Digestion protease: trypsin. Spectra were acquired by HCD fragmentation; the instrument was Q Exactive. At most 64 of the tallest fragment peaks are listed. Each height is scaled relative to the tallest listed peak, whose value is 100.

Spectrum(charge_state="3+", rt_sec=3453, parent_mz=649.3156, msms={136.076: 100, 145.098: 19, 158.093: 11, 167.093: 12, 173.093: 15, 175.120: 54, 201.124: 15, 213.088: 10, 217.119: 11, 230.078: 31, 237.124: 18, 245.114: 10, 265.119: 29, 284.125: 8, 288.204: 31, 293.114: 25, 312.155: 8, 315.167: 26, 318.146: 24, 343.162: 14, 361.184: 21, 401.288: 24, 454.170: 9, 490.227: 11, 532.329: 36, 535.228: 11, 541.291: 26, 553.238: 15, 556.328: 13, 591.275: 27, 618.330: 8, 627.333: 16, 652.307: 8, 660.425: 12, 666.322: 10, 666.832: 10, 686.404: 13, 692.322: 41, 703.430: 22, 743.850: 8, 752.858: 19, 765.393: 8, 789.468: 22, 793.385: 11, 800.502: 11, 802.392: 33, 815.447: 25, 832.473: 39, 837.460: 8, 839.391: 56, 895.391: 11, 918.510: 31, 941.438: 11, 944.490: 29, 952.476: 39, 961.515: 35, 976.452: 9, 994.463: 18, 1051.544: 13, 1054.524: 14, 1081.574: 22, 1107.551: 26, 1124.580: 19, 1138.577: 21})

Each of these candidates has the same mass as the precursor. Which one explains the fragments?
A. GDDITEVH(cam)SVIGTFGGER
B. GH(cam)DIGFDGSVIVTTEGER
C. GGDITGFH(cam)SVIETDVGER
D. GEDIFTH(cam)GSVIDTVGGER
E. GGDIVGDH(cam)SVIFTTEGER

E, namely GGDIVGDH(cam)SVIFTTEGER. The counts of b and y ions that match are 4 for A, 6 for B, 7 for C, 4 for D and 18 for E.

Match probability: 90%
Assigned peaks:
158.093  y1-NH3
175.120  y1
230.078  b3
315.167  a4
343.162  b4
361.184  y3
454.170  GDH(cam)S internal
490.227  y4
591.275  y5
666.832  y11^2
692.322  y6
743.850  y13-H2O^2
752.858  y13^2
793.385  b15^2
802.392  y14^2
839.391  y7
895.391  b9
952.476  y8
976.452  b10-H2O
994.463  b10
1051.544  y9
1107.551  b11
1138.577  y10